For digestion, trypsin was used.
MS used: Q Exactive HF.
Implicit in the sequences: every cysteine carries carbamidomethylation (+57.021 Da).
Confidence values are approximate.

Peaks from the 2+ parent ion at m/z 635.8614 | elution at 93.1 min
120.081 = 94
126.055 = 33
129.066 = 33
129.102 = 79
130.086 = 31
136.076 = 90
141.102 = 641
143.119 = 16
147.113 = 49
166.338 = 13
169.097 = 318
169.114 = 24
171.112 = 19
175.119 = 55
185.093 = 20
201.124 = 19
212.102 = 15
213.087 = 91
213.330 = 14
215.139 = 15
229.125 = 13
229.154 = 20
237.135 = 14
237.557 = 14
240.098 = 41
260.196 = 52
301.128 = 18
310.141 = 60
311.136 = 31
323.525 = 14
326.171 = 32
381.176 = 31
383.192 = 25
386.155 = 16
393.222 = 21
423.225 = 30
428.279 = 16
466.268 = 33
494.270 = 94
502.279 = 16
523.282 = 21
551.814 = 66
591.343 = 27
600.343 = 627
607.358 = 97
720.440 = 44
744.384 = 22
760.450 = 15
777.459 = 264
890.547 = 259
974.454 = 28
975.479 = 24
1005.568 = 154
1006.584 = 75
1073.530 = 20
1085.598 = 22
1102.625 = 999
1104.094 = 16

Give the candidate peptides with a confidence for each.
APPDLGLITFAR
ID confidence: 0.99
Competing matches: none

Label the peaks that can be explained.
{"120.081": "imm. F", "141.102": "a2", "143.119": "internal LG-CO", "169.097": "b2", "171.112": "internal LG", "175.119": "y1", "185.093": "internal PD-CO", "213.087": "internal PD", "215.139": "internal IT", "229.125": "y2-NH3", "310.141": "internal PPD", "326.171": "internal PDL", "381.176": "b4", "383.192": "internal PDLG", "393.222": "y3", "423.225": "internal PPDL", "551.814": "y10^2", "591.343": "y11-H2O^2", "600.343": "y11^2", "607.358": "y5", "720.440": "y6", "777.459": "b8", "890.547": "y8", "1005.568": "y9", "1085.598": "y10-NH3", "1102.625": "y10"}